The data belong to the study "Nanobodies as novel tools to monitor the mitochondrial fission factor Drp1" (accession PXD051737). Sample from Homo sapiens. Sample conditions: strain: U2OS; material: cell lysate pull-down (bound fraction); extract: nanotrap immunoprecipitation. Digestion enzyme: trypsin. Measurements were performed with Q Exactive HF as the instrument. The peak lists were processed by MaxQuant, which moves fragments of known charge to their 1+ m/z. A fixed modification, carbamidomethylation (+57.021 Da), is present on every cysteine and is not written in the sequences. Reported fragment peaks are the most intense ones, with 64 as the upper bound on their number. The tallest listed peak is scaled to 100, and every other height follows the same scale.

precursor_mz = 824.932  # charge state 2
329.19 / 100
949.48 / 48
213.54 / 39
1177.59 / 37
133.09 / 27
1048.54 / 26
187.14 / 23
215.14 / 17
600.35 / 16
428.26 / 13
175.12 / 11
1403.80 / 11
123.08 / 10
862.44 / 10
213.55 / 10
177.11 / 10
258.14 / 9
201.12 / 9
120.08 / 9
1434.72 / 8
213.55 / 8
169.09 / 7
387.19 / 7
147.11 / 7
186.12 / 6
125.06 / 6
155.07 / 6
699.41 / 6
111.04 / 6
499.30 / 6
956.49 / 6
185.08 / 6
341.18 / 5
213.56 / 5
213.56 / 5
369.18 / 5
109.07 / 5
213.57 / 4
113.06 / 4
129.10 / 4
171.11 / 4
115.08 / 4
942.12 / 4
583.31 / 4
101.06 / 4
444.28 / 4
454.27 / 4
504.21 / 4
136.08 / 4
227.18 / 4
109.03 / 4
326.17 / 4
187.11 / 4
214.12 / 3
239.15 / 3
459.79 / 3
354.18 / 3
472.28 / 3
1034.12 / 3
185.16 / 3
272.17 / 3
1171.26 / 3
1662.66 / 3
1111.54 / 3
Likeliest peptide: TLSGLEVSM(+31.99)VTAVPGR (prob. 90%)
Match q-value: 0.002
Source protein: Glutathione reductase, mitochondrial (GSR, P00390)
Measured neutral mass: 1647.849 Da
Stretches of unproven order: T1-L2, S3-L5, P14-G15
Fragment assignments: GL internal = 171.11; y1 = 175.12; VS internal = 187.11; a2 = 187.14; LS internal = 201.12; b2 = 215.14; LSG internal = 258.14; y3 = 329.19; b4-H2O = 341.18; SGLE internal = 387.19; y4 = 428.26; a5 = 444.28; b5-H2O = 454.27; b5 = 472.28; y5 = 499.30; b6-H2O = 583.31; y6 = 600.35; y7 = 699.41; y8 = 862.44; y9 = 949.48; y10 = 1048.54; y11 = 1177.59; y14 = 1434.72